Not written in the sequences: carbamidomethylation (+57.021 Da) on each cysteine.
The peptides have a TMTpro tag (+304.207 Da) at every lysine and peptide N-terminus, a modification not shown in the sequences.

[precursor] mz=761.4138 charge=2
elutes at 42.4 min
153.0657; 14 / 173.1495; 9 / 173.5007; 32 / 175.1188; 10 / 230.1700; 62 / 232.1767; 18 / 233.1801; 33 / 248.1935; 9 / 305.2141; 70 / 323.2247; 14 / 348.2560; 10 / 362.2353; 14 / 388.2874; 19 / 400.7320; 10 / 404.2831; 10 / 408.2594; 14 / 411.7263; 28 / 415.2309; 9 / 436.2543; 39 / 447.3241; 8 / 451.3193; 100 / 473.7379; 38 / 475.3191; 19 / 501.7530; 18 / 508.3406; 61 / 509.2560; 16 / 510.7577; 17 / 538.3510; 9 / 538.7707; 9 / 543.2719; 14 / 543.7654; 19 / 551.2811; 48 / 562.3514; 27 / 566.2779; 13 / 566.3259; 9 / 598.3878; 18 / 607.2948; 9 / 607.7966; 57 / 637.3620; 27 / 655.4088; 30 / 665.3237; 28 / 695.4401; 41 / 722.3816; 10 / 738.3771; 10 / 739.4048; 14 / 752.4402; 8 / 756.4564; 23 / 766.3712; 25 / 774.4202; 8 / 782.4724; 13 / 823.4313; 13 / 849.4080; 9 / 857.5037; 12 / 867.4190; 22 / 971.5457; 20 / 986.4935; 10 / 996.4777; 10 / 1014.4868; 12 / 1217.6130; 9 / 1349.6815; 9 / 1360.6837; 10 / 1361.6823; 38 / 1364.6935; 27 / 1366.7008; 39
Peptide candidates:
1. MDNTTFGK, almost certain, 99%
Modified residues: only the fixed ones | Elemental formula: C54[13C]14H110N12[15N]4O20S | Matched intensity: 38% | Cleavages seen: 7 of 7 | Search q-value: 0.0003 | From protein: Protein TANC2 (Tanc2, F1LTE0) | Residues: 634-641 | Species: Rattus norvegicus | Order not shown by the fragments: none
Fragment matches:
tag ion: 305.2141
a1: 408.2594
b1: 436.2543
y1: 451.3193
y2: 508.3406
b2: 551.2811
y3: 655.4088
b3: 665.3237
a4: 738.3771
y4: 756.4564
b4: 766.3712
b5-18: 849.4080
y5: 857.5037
b5: 867.4190
y6: 971.5457
a6: 986.4935
b6-18: 996.4777
b6: 1014.4868

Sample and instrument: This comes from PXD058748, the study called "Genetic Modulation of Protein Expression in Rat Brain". Source organism: Rattus norvegicus. Protease used: trypsin. Measured on Orbitrap Fusion (HCD).